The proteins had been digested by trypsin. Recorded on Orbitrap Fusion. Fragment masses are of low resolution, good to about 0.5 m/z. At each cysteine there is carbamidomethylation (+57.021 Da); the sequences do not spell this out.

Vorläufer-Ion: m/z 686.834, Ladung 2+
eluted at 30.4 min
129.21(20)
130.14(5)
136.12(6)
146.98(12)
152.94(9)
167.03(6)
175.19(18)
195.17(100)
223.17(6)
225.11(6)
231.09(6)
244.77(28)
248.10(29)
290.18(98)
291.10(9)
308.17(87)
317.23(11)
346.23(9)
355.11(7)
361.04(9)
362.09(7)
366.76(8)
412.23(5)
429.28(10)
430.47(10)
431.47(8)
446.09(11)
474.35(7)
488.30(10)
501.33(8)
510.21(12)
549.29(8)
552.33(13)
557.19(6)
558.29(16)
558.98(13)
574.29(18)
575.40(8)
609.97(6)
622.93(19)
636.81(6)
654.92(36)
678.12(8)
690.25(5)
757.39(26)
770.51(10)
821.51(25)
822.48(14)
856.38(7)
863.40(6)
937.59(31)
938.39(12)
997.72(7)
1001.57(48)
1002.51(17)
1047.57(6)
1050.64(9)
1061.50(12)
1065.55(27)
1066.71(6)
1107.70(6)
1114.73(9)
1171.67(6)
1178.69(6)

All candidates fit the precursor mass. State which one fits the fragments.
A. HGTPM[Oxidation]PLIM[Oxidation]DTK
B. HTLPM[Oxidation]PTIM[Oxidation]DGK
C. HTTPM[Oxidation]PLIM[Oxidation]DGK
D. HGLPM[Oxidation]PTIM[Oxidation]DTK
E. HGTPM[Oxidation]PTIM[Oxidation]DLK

Option D, HGLPM[Oxidation]PTIM[Oxidation]DTK.

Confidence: high, 99%
Ion assignments: 129.21 [y1-H2O]; 146.98 [y1]; 167.03 [a2]; 195.17 [b2]; 231.09 [y2-NH3]; 248.10 [y2]; 290.18 [b3-H2O]; 308.17 [b3]; 346.23 [y3-NH3]; 510.21 [y4]; 552.33 [b5]; 678.12 [precursor-H2O 2+]; 821.51 [y7]; 822.48 [y7 isotope]; 863.40 [b8]; 1047.57 [y9-H2O]; 1065.55 [y9]; 1066.71 [y9 isotope]; 1178.69 [y10]